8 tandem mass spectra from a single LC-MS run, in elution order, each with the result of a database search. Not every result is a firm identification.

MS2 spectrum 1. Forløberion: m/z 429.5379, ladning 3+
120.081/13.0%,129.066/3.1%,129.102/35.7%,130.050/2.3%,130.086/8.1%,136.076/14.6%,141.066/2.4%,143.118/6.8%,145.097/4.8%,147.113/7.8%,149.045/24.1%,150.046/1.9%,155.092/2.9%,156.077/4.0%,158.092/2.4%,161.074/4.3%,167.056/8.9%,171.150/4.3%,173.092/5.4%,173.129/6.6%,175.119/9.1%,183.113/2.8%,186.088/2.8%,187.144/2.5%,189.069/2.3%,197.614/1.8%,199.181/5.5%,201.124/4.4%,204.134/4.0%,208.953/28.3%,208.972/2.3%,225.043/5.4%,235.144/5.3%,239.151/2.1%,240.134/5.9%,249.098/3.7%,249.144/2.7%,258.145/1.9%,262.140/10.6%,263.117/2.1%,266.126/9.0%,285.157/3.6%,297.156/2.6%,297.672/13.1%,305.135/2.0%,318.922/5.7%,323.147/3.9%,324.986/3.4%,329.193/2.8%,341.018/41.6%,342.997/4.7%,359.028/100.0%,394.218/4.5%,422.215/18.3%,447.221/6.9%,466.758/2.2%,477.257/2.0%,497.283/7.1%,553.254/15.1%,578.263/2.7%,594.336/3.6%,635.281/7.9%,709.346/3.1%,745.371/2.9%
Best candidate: HQGVMVGMGQKD
Certainty: 99%
Next best: none close
Fragment matches: 262.14 -> y2+, 447.22 -> y4+, 578.26 -> y5+, 635.28 -> y6+, 266.13 -> b2+, 323.15 -> b3+, 422.22 -> b4+, 553.25 -> b5+, 709.35 -> b7+, 249.10 -> b2-NH3+, 305.14 -> b3-H2O+, 394.22 -> a4+

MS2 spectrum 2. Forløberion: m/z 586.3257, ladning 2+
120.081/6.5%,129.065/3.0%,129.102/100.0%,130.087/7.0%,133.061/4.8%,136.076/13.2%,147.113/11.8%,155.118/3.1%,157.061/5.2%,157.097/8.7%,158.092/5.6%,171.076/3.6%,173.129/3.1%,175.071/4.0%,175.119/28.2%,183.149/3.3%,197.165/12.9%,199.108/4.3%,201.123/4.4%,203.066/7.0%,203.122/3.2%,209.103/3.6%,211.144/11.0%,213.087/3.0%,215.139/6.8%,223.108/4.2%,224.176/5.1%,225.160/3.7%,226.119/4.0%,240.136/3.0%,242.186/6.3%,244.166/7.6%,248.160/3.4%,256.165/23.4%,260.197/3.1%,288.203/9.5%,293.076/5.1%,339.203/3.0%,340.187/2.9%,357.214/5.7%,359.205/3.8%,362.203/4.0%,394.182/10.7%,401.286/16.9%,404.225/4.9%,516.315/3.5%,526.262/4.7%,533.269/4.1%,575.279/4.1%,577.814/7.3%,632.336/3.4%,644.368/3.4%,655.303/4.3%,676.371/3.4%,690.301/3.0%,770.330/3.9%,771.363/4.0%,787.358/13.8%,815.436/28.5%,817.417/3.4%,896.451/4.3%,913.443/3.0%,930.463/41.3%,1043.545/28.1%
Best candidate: KLDGNQDLIR
Certainty: 99%
Next best: none close
Fragment matches: 175.12 -> y1+, 288.20 -> y2+, 401.29 -> y3+, 516.32 -> y4+, 644.37 -> y5+, 815.44 -> y7+, 930.46 -> y8+, 1043.55 -> y9+, 242.19 -> b2+, 357.21 -> b3+, 771.36 -> b7+, 158.09 -> y1-NH3+, 913.44 -> y8-NH3+, 224.18 -> b2-H2O+, 225.16 -> b2-NH3+, 339.20 -> b3-H2O+, 340.19 -> b3-NH3+, 577.81 -> prec-NH3++

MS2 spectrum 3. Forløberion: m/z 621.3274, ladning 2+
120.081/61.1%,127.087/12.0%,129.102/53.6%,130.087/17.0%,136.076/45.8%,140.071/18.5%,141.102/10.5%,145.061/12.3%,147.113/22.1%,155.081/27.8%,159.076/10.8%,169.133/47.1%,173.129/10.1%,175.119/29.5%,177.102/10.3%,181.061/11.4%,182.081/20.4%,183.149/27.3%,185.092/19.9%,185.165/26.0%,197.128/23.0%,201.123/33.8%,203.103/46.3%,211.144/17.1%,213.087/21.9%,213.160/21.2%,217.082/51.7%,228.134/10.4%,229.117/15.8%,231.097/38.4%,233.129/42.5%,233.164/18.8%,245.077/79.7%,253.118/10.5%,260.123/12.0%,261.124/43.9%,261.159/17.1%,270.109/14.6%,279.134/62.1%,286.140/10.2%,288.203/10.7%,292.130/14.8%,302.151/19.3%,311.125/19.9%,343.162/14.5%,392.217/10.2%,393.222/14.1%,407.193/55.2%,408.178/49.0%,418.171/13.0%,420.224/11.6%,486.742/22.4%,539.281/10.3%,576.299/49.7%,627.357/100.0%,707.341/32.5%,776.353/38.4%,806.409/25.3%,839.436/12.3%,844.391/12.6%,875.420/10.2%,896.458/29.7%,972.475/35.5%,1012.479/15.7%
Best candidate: VGIPVTDEAGQR
Certainty: 80%
Next best: none close
Fragment matches: 175.12 -> y1+, 776.35 -> y7+, 875.42 -> y8+, 972.48 -> y9+, 486.74 -> y9++, 129.10 -> a2+

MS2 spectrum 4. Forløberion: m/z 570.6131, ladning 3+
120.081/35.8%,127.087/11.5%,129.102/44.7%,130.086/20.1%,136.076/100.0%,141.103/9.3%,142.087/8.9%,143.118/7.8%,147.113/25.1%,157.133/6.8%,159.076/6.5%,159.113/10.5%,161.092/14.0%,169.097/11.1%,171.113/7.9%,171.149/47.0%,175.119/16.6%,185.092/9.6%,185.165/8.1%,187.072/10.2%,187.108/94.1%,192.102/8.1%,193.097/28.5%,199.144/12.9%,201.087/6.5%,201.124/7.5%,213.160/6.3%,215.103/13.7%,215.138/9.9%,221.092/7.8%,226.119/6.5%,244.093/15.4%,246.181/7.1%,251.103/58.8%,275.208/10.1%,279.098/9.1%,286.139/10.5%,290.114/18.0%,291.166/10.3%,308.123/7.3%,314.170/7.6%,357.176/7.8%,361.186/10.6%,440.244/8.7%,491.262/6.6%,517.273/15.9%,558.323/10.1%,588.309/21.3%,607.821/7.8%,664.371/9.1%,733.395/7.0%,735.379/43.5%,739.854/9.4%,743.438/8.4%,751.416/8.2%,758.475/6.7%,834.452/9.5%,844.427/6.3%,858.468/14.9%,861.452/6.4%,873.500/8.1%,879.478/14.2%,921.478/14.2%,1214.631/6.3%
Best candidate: DVQDYSEDLQEIKK
Certainty: 80%
Next best: none close
Fragment matches: 147.11 -> y1+, 275.21 -> y2+, 758.48 -> y6+, 873.50 -> y7+, 215.10 -> b2+, 129.10 -> y1-H2O+, 130.09 -> y1-NH3+, 739.85 -> y12-NH3++, 187.11 -> a2+, 357.18 -> int DLQ, 136.08 -> immonium Y

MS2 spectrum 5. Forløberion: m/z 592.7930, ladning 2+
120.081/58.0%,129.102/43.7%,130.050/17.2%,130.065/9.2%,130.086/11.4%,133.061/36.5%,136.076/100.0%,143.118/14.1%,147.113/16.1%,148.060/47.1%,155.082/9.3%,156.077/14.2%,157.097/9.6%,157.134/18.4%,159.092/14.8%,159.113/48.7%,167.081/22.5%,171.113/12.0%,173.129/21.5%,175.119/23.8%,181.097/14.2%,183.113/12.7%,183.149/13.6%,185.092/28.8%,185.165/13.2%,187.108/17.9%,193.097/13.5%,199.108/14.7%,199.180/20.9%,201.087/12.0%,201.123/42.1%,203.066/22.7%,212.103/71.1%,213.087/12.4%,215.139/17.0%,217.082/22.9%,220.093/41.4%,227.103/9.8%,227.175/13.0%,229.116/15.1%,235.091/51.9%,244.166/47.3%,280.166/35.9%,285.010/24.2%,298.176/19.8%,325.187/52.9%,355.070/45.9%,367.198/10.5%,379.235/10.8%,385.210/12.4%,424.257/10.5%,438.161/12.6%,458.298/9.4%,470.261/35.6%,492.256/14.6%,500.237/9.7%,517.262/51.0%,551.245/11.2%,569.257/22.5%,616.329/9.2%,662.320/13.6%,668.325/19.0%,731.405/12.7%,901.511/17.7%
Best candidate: EDPNLVPSISN
Certainty: 80%
Next best: none close
Fragment matches: 133.06 -> y1+, 220.09 -> y2+, 517.26 -> y5+, 616.33 -> y6+, 569.26 -> b5+, 668.33 -> b6+, 203.07 -> y2-NH3+, 500.24 -> y5-NH3+, 438.16 -> b4-H2O+, 551.25 -> b5-H2O+, 217.08 -> a2+

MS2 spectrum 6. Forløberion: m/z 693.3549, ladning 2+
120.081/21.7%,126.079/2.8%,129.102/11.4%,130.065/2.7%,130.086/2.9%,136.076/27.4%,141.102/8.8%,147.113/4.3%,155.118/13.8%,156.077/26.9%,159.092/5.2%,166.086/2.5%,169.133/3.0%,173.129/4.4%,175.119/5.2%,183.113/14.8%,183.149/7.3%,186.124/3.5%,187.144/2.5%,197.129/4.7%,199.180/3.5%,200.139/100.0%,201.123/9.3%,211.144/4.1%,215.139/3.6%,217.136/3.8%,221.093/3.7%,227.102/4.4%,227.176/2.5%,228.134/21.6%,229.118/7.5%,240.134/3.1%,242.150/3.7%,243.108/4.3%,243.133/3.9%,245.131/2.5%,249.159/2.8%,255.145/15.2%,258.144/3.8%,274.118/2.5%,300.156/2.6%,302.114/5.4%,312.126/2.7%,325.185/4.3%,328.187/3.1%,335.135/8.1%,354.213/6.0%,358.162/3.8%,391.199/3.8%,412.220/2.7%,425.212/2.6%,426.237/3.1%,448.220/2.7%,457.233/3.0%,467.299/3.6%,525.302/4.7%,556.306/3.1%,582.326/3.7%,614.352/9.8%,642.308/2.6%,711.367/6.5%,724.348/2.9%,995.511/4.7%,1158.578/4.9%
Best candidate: NIYGNIEDLVVH
Certainty: 99%
Next best: none close
Fragment matches: 156.08 -> y1+, 255.15 -> y2+, 354.21 -> y3+, 467.30 -> y4+, 582.33 -> y5+, 711.37 -> y6+, 995.51 -> y9+, 1158.58 -> y10+, 228.13 -> b2+, 391.20 -> b3+, 448.22 -> b4+, 200.14 -> a2+, 201.12 -> int DL-CO, 215.14 -> int IE-CO, 221.09 -> int YG, 229.12 -> int DL, 243.13 -> int IE, 328.19 -> int DLV, 335.14 -> int YGN, 358.16 -> int IED, 136.08 -> immonium Y

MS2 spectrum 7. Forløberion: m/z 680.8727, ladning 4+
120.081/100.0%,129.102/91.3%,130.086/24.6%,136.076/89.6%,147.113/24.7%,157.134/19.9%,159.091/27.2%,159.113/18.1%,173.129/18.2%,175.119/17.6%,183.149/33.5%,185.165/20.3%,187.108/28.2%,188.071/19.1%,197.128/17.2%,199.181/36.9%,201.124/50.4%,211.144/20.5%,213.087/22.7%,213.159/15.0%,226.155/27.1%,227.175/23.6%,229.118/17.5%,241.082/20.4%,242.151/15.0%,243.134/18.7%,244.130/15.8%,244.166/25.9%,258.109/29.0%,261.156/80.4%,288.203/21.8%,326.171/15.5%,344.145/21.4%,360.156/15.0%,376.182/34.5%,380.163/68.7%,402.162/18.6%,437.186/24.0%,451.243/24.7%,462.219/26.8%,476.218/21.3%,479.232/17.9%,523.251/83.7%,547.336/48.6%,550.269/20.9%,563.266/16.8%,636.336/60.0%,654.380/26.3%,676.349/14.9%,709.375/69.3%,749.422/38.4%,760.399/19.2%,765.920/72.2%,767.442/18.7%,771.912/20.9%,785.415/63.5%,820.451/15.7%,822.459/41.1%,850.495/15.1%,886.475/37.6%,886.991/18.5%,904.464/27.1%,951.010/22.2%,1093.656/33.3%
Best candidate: KPSLDLLEQQHQLIQEALIFDNK
Certainty: 99%
Next best: none close
Fragment matches: 147.11 -> y1+, 261.16 -> y2+, 376.18 -> y3+, 523.25 -> y4+, 636.34 -> y5+, 749.42 -> y6+, 820.45 -> y7+, 226.16 -> b2+, 654.38 -> b6+, 709.38 -> b12++, 765.92 -> b13++, 822.46 -> b14++, 951.01 -> b16++, 129.10 -> y1-H2O+, 130.09 -> y1-NH3+, 244.13 -> y2-NH3+, 904.46 -> y15-NH3++, 120.08 -> immonium F

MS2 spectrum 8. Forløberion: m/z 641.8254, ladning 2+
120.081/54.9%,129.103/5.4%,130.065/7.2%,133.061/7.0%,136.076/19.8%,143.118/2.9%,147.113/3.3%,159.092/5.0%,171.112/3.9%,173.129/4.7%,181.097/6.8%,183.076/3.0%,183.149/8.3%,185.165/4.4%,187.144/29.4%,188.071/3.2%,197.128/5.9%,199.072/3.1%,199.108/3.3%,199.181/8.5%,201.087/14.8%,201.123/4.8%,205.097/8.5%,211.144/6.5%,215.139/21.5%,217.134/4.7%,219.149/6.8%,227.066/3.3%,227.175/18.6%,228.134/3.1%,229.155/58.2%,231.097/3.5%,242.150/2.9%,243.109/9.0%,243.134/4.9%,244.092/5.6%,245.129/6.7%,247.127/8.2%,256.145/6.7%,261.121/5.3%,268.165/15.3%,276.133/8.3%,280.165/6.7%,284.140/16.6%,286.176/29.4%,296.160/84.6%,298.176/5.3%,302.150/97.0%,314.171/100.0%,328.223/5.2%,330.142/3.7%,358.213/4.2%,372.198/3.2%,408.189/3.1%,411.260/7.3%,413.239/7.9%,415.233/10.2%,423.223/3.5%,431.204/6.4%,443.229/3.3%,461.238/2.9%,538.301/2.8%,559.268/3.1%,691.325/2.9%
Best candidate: TIITYPWFQN
Certainty: 75%
Next best: none close
Fragment matches: 133.06 -> y1+, 261.12 -> y2+, 408.19 -> y3+, 691.33 -> y5+, 215.14 -> b2+, 328.22 -> b3+, 243.11 -> y2-H2O+, 244.09 -> y2-NH3+, 197.13 -> b2-H2O+, 411.26 -> b4-H2O+, 187.14 -> a2+, 559.27 -> int PWFQ, 120.08 -> immonium F, 136.08 -> immonium Y, 159.09 -> immonium W

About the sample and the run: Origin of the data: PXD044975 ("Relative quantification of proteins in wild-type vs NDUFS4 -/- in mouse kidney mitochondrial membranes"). Organism(s): Mus musculus. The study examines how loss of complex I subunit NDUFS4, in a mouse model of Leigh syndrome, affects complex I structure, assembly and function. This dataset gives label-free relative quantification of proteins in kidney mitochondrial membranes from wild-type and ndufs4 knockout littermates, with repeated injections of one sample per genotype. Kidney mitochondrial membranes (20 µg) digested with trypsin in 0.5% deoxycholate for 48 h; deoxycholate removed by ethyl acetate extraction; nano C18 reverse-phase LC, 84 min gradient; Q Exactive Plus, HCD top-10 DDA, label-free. Conditions of this sample: material: kidney mitochondrial membranes; genotype: Ndufs4 knockout (-/-); health: Leigh syndrome model; time: age 4-5 weeks. The proteins underwent trypsin digestion. Method used for fragmentation: HCD.